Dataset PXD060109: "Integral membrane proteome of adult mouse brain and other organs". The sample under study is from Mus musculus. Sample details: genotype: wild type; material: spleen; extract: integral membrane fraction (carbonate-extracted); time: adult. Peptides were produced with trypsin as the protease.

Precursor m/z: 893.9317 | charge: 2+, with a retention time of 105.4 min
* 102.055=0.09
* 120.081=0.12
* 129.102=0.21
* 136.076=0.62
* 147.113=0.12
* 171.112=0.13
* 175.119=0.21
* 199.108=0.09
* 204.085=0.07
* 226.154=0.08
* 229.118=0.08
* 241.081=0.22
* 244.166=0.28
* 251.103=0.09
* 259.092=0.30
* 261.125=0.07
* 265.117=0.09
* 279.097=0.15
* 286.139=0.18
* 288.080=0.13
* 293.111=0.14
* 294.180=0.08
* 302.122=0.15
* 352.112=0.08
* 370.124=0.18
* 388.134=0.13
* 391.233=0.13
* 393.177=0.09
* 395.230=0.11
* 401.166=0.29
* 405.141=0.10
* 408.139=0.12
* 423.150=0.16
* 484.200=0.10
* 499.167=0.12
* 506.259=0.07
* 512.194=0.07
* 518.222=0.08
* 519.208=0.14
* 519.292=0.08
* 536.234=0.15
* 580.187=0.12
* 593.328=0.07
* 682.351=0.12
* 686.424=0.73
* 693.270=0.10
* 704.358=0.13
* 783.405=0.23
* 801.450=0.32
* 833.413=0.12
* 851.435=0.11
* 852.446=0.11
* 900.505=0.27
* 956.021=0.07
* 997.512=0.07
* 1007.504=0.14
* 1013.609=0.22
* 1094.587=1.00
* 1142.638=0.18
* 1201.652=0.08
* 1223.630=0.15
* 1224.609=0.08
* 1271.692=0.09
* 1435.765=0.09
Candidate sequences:
#1 LGDDYEPTITYQFPK - 0.99
Modifications: none | Theoretical neutral mass: 1785.8461 Da | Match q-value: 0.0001 | Protein match: DENN domain-containing protein 2D (Dennd2d, Q91VV4) | Position in protein: 67-81 | Taxon: Mus musculus | Precursor neutral mass: 1785.849 Da | Residues whose order the peaks leave open: L1-G2, P7-I9
Ions assigned:
- 102.055: immonium E
- 120.081: immonium F
- 129.102: y1-H2O
- 136.076: immonium Y
- 147.113: y1
- 171.112: b2
- 226.154: y2-H2O
- 244.166: y2
- 286.139: b3
- 288.080: int(GDD)
- 391.233: y3
- 393.177: int(TYQ)
- 401.166: b4
- 408.139: int(DYE)
- 506.259: int(ITYQ)
- 519.292: y4
- 682.351: y5
- 693.270: b6
- 704.358: int(PTITYQ)
- 783.405: y6
- 1094.587: y9
- 1223.630: y10